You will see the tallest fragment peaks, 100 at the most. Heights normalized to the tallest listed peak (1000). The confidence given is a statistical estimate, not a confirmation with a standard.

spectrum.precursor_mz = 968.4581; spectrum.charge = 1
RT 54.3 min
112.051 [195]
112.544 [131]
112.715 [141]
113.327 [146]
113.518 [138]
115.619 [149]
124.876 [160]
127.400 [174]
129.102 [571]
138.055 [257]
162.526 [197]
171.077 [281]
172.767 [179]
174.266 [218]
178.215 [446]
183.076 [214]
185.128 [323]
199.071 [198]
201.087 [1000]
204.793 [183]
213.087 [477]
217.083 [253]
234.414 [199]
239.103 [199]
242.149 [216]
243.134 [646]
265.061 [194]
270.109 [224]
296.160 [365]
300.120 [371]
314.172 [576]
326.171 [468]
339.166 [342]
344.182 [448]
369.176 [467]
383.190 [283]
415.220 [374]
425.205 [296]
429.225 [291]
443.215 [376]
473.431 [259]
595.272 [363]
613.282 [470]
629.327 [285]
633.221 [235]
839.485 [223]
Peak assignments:
m/z 239.103: y2
m/z 425.205: y4
m/z 201.087: b2
m/z 314.172: b3
m/z 443.215: b4
m/z 613.282: b6-18
m/z 415.220: a4
m/z 326.171: int. LET-18
m/z 344.182: int. LET
Peptide candidates: {"EALETSVGY": "99%"}
Precursor mass error: +1.0 ppm | Protein's organism: Homo sapiens | Residues the ladder does not order: E1-A2, S6-V7, G8-Y9

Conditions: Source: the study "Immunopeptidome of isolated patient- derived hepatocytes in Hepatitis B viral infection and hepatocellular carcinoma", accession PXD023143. The analysed material came from Homo sapiens. The sample: extract: HLA-I bound peptides (immunoprecipitation). Which protease was used? None; the peptides were measured undigested. Precursors were fragmented using HCD; instrument: Orbitrap Fusion Lumos.